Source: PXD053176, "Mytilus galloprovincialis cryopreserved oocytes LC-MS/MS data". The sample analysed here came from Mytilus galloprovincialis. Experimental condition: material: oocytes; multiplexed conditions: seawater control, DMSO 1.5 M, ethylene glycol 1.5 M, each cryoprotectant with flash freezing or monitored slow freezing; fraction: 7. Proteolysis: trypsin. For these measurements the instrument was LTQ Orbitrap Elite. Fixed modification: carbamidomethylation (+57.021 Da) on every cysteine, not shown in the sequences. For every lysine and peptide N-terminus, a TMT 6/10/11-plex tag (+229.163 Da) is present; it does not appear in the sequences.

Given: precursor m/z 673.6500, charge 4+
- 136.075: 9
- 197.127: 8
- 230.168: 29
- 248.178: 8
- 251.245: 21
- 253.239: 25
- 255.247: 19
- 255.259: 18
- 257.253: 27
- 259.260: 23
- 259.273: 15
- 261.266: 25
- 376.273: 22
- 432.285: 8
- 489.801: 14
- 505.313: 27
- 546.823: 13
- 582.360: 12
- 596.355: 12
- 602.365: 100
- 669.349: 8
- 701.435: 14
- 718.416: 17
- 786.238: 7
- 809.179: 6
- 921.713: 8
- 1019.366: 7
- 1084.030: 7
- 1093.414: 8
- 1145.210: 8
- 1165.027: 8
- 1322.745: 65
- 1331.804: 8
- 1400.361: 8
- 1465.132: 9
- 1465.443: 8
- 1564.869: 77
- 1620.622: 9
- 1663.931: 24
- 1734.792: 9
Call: LYKDNVMIEVLTIVPEK
Assignment confidence: 99%
Also possible: none in contention
Precursor mass error: -7.1 ppm | Explained intensity: 58% | Cleavages seen: 12 of 16 | Protein match: Renin receptor (MGAL_10B073795, A0A8B6FZA8) | Protein's organism: Mytilus galloprovincialis | Measured neutral mass: 2690.571 Da
Peak identities: 136.075: imm(Y); 197.127: int VP; 230.168: tag ion; 376.273: y1; 432.285: b3++; 489.801: b4++; 505.313: y2; 546.823: b5++; 596.355: b6++; 602.365: y3; 701.435: y4; 718.416: b8++; 1322.745: b7; 1564.869: b9; 1663.931: b10